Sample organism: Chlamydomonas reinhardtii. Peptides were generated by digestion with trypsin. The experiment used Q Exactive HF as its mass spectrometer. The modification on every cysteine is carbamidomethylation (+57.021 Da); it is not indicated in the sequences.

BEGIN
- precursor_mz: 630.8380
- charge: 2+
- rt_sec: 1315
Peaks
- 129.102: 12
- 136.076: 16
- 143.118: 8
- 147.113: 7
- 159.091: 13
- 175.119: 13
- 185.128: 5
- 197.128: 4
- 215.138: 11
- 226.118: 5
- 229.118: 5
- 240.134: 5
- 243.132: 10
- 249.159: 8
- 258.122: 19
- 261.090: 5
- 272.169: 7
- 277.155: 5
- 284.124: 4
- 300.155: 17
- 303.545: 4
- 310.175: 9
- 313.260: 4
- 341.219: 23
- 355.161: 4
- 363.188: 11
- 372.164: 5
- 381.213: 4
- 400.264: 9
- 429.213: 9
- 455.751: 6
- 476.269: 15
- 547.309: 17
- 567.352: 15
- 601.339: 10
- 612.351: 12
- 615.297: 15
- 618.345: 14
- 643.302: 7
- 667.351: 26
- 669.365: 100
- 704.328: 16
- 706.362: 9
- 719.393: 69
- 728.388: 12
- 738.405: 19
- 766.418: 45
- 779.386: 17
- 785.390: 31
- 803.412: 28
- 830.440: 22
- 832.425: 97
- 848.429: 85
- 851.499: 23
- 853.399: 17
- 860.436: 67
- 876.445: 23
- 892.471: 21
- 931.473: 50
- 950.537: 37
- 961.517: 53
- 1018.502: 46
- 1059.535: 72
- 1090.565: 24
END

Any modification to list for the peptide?
No modifications to list.

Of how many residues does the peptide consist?
The peptide has 12 residues.

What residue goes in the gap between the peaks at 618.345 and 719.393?
The residue mass of threonine (T) is 101.048, which matches the gap of 101.048.

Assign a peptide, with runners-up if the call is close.
VAELETAALSEK (confidence 99%)

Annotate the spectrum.
129.10 is y1-H2O | 143.12 is a2 | 147.11 is y1 | 300.16 is b3 | 363.19 is y3 | 476.27 is y4 | 547.31 is y5 | 618.35 is y6 | 719.39 is y7 | 848.43 is y8 | 961.52 is y9 | 1090.57 is y10